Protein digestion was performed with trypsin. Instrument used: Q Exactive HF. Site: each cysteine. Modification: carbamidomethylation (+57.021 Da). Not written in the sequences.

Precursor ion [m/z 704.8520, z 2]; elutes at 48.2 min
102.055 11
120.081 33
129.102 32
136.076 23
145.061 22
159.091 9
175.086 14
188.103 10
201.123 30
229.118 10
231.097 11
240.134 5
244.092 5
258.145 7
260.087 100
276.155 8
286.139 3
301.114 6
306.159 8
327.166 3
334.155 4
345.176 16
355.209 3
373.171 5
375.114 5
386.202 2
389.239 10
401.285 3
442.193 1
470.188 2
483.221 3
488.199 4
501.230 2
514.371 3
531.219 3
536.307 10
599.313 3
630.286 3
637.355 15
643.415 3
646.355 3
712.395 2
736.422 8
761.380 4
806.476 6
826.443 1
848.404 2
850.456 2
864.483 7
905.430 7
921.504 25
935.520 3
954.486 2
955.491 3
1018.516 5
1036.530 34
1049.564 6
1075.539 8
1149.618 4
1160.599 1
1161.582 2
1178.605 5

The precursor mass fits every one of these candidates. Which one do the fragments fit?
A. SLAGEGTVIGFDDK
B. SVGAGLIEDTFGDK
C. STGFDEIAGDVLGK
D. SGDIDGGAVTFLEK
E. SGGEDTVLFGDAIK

SGDIDGGAVTFLEK, choice D. Matched b and y ions stand at 1 for A, 0 for B, 0 for C, 13 for D and 1 for E.

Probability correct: 0.99
Marked peaks: 102.055 (imm. E), 120.081 (imm. F), 129.102 (y1-H2O), 145.061 (b2), 201.123 (internal VT), 229.118 (internal DI), 258.145 (y2-H2O), 260.087 (b3), 276.155 (y2), 286.139 (internal GDI), 301.114 (internal DGGA), 345.176 (a4), 373.171 (b4), 389.239 (y3), 470.188 (b5-H2O), 488.199 (b5), 536.307 (y4), 637.355 (y5), 736.422 (y6), 864.483 (y8), 921.504 (y9), 1018.516 (y10-H2O), 1036.530 (y10), 1149.618 (y11)